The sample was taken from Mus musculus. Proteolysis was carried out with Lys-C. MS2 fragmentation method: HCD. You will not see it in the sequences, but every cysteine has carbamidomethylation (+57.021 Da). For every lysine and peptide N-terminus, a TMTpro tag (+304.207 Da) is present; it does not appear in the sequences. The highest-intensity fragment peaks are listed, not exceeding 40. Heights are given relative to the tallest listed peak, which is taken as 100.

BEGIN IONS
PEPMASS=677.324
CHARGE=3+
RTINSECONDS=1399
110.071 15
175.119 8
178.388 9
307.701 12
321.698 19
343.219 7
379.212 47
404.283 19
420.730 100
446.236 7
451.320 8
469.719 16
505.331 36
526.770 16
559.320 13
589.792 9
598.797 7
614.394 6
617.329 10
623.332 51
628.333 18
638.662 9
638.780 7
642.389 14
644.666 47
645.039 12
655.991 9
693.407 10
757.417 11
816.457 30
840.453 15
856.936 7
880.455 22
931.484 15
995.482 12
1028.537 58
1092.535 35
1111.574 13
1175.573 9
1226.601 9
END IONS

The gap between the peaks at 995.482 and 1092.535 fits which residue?
The gap is 97.053, which matches proline (P), residue mass 97.053.

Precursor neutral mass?
2028.950 Da, which is the difference m/z − 1.00728 multiplied by 3.

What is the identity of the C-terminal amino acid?
Arginine (R)

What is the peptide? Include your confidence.
VTHDT[Phospho]PDGSILM[Oxidation]STR, 0.99

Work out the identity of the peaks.
110.07 = immonium H | 175.12 = y1 | 321.70 = b3++ | 379.21 = b4++ | 404.28 = b1 | 420.73 = b5-H3PO4++ | 446.24 = y4-CH4SO | 469.72 = b5++ | 505.33 = b2 | 526.77 = b7-H3PO4++ | 559.32 = y5-CH4SO | 598.80 = b9-H3PO4++ | 614.39 = a3 | 638.78 = b9-H2O++ | 642.39 = b3 | 644.67 = parent-H3PO4+++ | 655.99 = parent-CH4SO+++ | 757.42 = b4 | 816.46 = y8-CH4SO | 840.45 = b5-H3PO4 | 880.46 = y8 | 931.48 = y9-CH4SO | 995.48 = y9 | 1028.54 = y10-CH4SO | 1092.54 = y10 | 1175.57 = y11-H3PO4